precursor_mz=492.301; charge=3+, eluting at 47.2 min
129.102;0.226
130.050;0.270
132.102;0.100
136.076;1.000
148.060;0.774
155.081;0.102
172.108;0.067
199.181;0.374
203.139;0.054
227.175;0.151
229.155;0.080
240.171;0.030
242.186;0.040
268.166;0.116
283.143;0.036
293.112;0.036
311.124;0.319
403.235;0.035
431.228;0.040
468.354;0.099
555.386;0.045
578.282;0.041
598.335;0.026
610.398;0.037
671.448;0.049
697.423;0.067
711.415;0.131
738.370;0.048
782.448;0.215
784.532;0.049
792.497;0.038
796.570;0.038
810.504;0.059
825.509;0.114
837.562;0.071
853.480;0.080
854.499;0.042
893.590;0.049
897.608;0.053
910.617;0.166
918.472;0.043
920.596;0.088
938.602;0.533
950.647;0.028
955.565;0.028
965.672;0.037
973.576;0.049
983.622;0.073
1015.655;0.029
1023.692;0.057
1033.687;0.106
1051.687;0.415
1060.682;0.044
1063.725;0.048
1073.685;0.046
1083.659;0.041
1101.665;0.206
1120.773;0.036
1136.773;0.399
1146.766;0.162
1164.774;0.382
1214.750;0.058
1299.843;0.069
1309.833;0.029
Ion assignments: {"imm. Y": 136.076, "y1": 148.060, "b10": 1051.687, "a11": 1136.773, "b11": 1164.774, "a2": 199.181, "y2": 311.124, "y1-18": 130.050, "b11-18": 1146.766, "b2": 227.175, "internal PGL": 268.166, "internal PG": 155.081, "b4": 468.354, "a10": 1023.692, "b8": 897.608, "b5": 555.386, "y5": 578.282, "internal LK": 242.186, "internal PGLY": 431.228, "b7": 796.570, "y2-18": 293.112, "b12-18": 1309.833}
Interpretation: ILKLSKLTPGLYE
Reliability: 99%
Close rivals: none
Mods: none | Elemental formula: C70H119N15O19 | Matched intensity: 59% | Bond coverage: 8 of 12 | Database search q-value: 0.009 | Source protein: Dyslexia-associated protein KIAA0319-like protein (KIAA0319L, Q8IZA0) | Taxon: Homo sapiens

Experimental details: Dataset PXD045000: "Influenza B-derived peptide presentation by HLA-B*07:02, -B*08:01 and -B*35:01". Source species: Homo sapiens. The sample: strain: C1R.B*07:02; material: B-lymphoblastoid cells; genotype: transfected with HLA-B*07:02; treatment: uninfected; extract: HLA class I peptides immunopurified with W6/32 antibody; fraction: pool 4. The workflow contained no protease digestion step. Instrument | Q Exactive.